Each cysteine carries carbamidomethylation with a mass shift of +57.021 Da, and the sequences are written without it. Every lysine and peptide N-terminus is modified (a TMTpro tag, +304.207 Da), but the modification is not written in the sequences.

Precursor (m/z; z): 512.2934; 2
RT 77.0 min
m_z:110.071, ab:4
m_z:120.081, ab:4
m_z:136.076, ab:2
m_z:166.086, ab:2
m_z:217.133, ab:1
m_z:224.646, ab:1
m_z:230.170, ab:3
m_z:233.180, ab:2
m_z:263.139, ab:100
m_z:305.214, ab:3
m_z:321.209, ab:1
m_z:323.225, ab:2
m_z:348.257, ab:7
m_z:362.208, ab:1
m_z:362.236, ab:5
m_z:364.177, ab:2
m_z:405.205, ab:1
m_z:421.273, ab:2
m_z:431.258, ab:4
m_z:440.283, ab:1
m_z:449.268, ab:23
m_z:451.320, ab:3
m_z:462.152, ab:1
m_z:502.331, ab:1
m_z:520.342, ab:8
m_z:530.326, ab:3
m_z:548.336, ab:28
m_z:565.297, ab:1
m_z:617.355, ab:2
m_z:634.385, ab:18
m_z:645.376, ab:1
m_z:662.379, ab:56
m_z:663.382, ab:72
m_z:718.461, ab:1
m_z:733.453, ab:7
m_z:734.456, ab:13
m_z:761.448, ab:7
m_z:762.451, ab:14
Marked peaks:
166.086,y1 +F
263.139,y2 +P
362.208,y3 +V
362.236,b1 +G
449.268,b2 +S
548.336,b3 +V
662.379,b4 +N
761.448,b5 +V
431.258,b2-H2O
530.326,b3-H2O
421.273,a2
520.342,a3
634.385,a4
733.453,a5
120.081,Imm-F
305.214,tag ion
Possible identities:
- GSVNVPF | confident
Calculated mass: 1022.5721 Da | Precursor mass error: +0.1 ppm | From protein: Thiosulfate sulfurtransferase (Tst, P24329) | Residues: 207-213 | Protein's organism: Rattus norvegicus | Order taken from the database: none

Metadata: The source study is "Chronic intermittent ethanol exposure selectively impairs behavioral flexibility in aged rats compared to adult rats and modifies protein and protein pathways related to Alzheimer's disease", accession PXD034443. The biological material was derived from Rattus norvegicus. Sample details: material: hippocampus; time: aged (70 weeks old at start); tmt mix: ethanol gavage and water gavage rats; fraction: 2. Digest: trypsin. Mass spectrometer: Q Exactive HF.